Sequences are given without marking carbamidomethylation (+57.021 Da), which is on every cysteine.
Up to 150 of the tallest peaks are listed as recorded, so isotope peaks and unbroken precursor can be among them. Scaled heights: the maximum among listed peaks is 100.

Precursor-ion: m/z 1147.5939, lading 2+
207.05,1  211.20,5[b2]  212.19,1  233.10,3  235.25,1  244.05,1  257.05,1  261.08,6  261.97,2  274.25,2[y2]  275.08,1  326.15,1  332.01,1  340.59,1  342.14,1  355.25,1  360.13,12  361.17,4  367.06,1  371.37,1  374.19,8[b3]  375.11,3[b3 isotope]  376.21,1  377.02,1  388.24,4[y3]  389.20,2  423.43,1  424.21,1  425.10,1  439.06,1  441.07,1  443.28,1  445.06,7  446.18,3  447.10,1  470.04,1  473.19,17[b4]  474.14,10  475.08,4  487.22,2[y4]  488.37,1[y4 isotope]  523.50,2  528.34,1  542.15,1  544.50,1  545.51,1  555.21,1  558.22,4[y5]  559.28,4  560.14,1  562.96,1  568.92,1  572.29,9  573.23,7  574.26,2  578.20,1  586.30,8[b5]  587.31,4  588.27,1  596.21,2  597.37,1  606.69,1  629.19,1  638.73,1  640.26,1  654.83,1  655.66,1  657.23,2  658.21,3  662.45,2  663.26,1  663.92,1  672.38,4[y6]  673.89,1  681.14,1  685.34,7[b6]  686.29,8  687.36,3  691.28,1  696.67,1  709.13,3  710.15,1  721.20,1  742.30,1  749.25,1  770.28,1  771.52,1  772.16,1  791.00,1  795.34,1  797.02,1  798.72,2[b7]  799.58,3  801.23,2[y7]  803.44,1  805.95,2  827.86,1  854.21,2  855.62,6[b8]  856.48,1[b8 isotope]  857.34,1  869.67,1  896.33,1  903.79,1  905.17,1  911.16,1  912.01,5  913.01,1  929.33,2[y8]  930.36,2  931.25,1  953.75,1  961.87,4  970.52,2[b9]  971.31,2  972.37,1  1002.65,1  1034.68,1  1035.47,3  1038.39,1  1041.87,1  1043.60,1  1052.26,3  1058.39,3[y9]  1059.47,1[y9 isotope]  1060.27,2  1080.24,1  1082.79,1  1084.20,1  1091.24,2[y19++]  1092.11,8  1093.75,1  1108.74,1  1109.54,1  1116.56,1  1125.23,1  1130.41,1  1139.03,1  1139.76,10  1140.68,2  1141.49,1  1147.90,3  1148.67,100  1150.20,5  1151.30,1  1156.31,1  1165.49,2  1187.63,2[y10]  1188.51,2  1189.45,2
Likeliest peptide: IPYVLVLGDHEEQENAVNVR
Estimated confidence: 99%
Theoretical neutral mass: 2293.1703 Da
Precursor error: +1.3 ppm
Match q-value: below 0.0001
Order not fixed by the main ion series: V19-R20

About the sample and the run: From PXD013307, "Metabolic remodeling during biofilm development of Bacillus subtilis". The sample comes from Bacillus subtilis subsp. subtilis NCIB 3610 = ATCC 6051 = DSM 10. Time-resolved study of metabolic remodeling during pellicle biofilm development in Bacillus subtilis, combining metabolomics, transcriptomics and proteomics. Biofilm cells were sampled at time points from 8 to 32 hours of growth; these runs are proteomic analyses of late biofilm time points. Conditions of this sample: strain: NCIB 3610; material: pellicle biofilm cells; time: 28 h. Enzyme used for proteolysis: trypsin. Which fragmentation method? HCD. MS2 resolution: low (0.5 m/z tolerance).